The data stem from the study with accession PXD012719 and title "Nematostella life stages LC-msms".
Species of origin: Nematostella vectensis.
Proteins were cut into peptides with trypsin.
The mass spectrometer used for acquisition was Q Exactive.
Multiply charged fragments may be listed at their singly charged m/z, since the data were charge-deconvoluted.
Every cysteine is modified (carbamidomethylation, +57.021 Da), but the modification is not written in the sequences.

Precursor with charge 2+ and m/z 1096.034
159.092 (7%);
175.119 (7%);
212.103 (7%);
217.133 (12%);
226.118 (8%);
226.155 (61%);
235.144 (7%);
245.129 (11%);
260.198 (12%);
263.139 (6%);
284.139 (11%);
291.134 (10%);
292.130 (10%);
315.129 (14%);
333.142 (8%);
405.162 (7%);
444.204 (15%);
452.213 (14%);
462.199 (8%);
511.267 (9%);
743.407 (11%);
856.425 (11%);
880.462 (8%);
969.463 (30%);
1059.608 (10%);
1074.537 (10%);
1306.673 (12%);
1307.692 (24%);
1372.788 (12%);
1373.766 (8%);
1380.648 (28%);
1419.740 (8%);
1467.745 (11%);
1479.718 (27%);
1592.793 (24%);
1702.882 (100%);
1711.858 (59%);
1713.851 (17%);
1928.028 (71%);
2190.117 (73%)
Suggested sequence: STSGFPFCGGSLIHPQWVLT
P(correct): 90%
Modified residues: only the fixed ones
Chemical formula: C101H147N25O28S
Explained intensity: 23%
Order not fixed by the main ion series: S1-G4, P6-F7, G9-I13, P15-T20
Assigned peaks:
159.092,imm(W)
292.130,internal SGF
315.129,b4-H2O
333.142,b4
462.199,b5-H2O
511.267,internal PQWV
743.407,y6
856.425,y15^2
880.462,y7
1307.692,y12
1467.745,y13
1711.858,y15